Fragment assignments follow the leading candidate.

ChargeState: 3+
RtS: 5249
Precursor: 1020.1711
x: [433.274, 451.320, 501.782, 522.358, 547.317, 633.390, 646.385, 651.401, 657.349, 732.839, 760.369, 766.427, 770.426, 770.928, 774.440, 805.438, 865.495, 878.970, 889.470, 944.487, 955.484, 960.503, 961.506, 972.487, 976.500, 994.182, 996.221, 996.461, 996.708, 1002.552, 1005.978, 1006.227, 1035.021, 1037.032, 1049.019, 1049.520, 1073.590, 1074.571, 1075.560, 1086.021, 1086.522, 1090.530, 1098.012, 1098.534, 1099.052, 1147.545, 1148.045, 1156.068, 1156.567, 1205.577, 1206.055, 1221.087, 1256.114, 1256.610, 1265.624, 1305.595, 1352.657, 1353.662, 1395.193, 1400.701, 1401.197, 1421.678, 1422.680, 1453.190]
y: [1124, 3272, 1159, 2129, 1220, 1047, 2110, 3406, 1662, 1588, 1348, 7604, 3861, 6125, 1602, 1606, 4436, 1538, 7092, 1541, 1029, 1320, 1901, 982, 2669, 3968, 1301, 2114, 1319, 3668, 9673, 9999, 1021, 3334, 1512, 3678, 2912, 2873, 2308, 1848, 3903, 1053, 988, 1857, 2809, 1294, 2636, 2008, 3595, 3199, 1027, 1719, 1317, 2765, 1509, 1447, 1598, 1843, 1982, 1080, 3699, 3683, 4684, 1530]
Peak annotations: 451.320 y1 +K[+304.2071], 522.358 y2 +A, 651.401 y3 +E, 766.427 y4 +D, 865.495 y5 +V, 1002.552 y6 +H, 501.782 y6^2, 1073.590 y7 +A, 770.426 y11^2, 1256.610 y19^2, 433.274 b1 +[+304.2071]-Q, 547.317 b2 +N, 646.385 b3 +V, 774.440 b4 +Q, 889.470 b5 +D, 960.503 b6 +A, 1205.577 b8 +NM, 1352.657 b9 +F, 633.390 y3-H2O, 1421.678 b10-H3PO4, 770.928 y11^2 isotope, 1353.662 b9 isotope, 1422.680 b10-H3PO4 isotope
Sequence: [+304.2071]-QNVQDANMFS[+79.9663]PIQQAHVDEAK[+304.2071] (99%)
Modifications: a TMTpro tag on the N-terminus, phosphorylation on S10 and a TMTpro tag on K21
Elemental formula: C116[13C]14H207N32[15N]4O44PS
Calculated mass: 3057.4876 Da
Precursor mass error: +1.3 ppm
Bond coverage: 16 of 20
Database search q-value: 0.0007
Organism: Plasmodium falciparum
Stretches of unproven order: N7-M8, P11-Q14

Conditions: Organism of origin: Plasmodium falciparum 3D7. Recorded for this sample: strain: 3D7; material: schizonts; treatment: compound 2 for 2 h then washout for 15 min; extract: phosphopeptides (SMOAC TiO2 and Fe-NTA), high pH reversed-phase fraction; tmt mix: PKG-GFP control, pkg T695A and pkg T695E lines (rapamycin treated), 3 biological x 2 technical replicates; fraction: 4. Peptides were produced with trypsin as the protease. Acquisition details: instrument Orbitrap Eclipse, fragmentation CID.